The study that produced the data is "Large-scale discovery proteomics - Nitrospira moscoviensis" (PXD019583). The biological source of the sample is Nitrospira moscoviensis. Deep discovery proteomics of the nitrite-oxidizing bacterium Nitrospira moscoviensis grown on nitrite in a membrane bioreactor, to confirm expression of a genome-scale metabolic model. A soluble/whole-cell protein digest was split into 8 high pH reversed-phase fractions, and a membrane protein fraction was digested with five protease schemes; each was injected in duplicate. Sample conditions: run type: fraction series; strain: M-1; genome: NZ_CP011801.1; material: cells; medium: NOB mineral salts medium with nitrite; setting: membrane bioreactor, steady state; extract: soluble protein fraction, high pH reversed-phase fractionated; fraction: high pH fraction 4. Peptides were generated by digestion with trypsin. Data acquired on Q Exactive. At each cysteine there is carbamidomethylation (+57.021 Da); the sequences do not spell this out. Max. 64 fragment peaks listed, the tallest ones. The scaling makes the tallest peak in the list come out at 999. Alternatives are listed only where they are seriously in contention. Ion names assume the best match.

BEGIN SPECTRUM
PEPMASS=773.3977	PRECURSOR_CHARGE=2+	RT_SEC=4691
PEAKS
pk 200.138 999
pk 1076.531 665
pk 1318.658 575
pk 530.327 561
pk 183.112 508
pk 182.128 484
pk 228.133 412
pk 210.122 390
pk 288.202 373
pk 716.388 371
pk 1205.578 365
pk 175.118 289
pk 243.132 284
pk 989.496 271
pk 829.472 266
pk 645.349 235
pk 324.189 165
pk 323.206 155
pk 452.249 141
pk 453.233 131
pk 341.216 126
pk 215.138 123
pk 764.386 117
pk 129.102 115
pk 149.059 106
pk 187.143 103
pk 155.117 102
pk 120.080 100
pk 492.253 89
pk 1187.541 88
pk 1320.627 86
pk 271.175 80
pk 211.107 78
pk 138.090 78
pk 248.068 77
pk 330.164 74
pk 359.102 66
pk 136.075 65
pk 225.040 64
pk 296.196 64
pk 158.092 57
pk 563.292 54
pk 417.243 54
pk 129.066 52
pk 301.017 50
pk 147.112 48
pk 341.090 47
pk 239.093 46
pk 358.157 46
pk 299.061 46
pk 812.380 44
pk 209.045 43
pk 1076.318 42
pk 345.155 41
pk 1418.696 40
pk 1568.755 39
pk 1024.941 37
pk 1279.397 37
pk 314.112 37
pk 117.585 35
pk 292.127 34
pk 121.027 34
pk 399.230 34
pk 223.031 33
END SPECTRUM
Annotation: y1 +R (175.12), y2 +L (288.20), y3 +E (417.24), y4 +L (530.33), y5 +D (645.35), y6 +A (716.39), y7 +L (829.47), y8 +C (989.50), y9 +S (1076.53), y10 +E (1205.58), y11 +L (1318.66), b2 +QV (228.13), b3 +L (341.22), y1-NH3 (158.09), y2-NH3 (271.18), y3-H2O (399.23), b2-H2O (210.12), b2-NH3 (211.11), b3-H2O (323.21), b3-NH3 (324.19), b4-H2O (452.25), b4-NH3 (453.23), a2 (200.14), prec-H2O 2+ (764.39), internal LE-CO (215.14), internal LE (243.13), internal SC (248.07), internal LES (330.16), internal CLA (345.16), internal DLE (358.16)
Call: QVLESCLADLELR, 0.99
Modified residues: only the fixed ones | Elemental formula: C65H112N18O23S | Calculated monoisotopic mass: 1544.7868 Da | Precursor mass error: -3.9 ppm | Backbone bonds with an ion: 11 of 12 | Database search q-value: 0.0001 | Species: Nitrospira moscoviensis | Observed mass: 1544.781 Da | Order not shown by the fragments: Q1-V2